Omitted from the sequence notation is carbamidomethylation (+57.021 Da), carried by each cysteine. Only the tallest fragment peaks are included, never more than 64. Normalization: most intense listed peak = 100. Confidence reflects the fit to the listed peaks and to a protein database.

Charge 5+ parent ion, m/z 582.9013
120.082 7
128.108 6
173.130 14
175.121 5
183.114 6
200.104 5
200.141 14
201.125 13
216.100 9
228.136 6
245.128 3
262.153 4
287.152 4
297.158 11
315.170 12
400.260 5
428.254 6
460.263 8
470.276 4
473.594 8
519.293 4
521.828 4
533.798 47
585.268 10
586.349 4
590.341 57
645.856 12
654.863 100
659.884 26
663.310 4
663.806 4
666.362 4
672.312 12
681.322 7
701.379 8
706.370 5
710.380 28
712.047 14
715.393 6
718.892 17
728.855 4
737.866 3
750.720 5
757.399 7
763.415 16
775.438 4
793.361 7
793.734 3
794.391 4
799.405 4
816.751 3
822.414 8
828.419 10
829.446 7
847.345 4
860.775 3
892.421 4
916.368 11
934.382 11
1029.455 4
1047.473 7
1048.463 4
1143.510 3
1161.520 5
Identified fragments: y1 +R (175.121) | y2 +S (262.153) | y5 +GSI (519.293) | y6 +F (666.362) | y7 +P (763.415) | y8 2+ +R (460.263) | y9 2+ +F (533.798) | y10 2+ +L (590.341) | y11 2+ +E (654.863) | y12 2+ +Q (718.892) | y13 2+ +L (775.438) | y20 3+ (799.405) | y21 3+ +S (828.419) | b2 +VT (201.125) | b3 +N (315.170) | b4 +L (428.254) | b12 2+ (681.322) | b13 2+ +L (737.866) | y2-NH3 (245.128) | y11-H2O 2+ (645.856) | y12-NH3 2+ (710.380) | b2-H2O (183.114) | b3-H2O (297.158) | b12-H2O 2+ (672.312) | b13-H2O 2+ (728.855) | a2 (173.130) | a4 (400.260) | int(NL-CO) (200.141) | int(TN) (216.100) | int(NL) (228.136) | Imm-F (120.082)
Peptide matches:
1. VTNLSEDTRETDLQELFRPFGSISR - 0.99
Modified residues: none | Chemical formula: C125H200N36O44 | Precursor mass error: +6.2 ppm | Bonds covered: 15 of 24 | Organism: Homo sapiens | Precursor neutral mass: 2909.470 Da | Residues the ladder does not order: V1-T2, E6-D12, G21-I23

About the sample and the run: The sample comes from Homo sapiens. The enzyme used for digestion was trypsin. Ion dissociation was performed by HCD.